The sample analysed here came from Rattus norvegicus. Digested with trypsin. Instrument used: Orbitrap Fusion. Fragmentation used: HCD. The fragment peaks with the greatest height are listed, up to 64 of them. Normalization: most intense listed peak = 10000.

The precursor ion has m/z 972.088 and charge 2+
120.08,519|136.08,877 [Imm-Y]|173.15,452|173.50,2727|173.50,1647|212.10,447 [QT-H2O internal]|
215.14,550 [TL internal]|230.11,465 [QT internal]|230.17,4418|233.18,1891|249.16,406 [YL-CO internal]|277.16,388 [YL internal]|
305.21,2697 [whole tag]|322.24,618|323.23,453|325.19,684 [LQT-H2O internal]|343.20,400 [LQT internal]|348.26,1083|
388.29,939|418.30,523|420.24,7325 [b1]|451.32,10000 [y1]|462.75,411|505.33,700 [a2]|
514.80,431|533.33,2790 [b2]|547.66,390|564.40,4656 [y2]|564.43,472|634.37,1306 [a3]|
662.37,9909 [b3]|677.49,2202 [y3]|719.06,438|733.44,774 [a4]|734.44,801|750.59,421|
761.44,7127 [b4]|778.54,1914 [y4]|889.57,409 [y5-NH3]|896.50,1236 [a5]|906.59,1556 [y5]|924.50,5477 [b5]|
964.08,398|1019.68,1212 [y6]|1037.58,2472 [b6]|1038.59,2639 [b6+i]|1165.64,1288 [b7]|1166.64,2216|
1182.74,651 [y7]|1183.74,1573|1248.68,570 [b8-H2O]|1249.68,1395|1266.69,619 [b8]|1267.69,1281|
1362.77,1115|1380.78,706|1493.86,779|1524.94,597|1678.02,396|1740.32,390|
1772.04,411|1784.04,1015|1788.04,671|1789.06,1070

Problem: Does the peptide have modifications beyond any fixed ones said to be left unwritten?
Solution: Yes. On the peptide: a TMTpro tag on the N-terminus and a TMTpro tag on K11.

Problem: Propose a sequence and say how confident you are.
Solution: [TMTpro]-DLEVYLQTLLK[TMTpro] (confidence 99%)

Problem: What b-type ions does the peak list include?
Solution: b1, b2, b3, b4, b5, b6, b7 and b8.

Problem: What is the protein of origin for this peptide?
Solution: Nischarin (Nisch, Q4G017), residues 92 to 102.